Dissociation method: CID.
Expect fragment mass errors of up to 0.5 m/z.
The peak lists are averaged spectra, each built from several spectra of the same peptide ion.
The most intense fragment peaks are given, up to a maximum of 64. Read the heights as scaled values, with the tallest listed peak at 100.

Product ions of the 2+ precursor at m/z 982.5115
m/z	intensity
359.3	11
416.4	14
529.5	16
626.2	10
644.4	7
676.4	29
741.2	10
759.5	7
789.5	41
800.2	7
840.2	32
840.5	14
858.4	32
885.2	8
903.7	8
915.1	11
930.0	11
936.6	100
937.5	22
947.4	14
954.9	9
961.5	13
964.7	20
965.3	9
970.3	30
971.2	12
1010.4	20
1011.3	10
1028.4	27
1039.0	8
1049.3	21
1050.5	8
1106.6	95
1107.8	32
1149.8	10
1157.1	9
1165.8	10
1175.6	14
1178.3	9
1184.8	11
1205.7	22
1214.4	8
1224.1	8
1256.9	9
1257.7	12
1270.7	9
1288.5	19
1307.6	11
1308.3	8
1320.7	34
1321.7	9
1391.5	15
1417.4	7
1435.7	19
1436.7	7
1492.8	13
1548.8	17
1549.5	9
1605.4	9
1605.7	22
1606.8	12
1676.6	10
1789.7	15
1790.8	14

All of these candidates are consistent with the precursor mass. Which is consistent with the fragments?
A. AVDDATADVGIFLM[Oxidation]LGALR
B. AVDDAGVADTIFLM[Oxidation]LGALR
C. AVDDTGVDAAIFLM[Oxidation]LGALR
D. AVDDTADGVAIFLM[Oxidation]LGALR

Answer: A
Count the b and y ions that match: 26 for A, 19 for B, 18 for C and 19 for D.

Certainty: almost certain
Marked peaks: {"y3": 359.3, "y4": 416.4, "y5": 529.5, "b7-H2O": 626.2, "b7": 644.4, "y6": 676.4, "b8-H2O": 741.2, "b8": 759.5, "y7": 789.5, "y16²⁺": 840.2, "b9": 858.4, "y8": 936.6, "y8 M+1": 937.5, "b11-H2O": 1010.4, "b11-H2O M+1": 1011.3, "b11": 1028.4, "y10": 1106.6, "b12": 1175.6, "y11": 1205.7, "b13-H2O": 1270.7, "b13": 1288.5, "y12": 1320.7, "y12 M+1": 1321.7, "b14": 1435.7, "b14 M+1": 1436.7, "y14": 1492.8, "b15": 1548.8, "b16": 1605.7, "b16 M+1": 1606.8, "b17": 1676.6, "b18": 1789.7, "b18 M+1": 1790.8}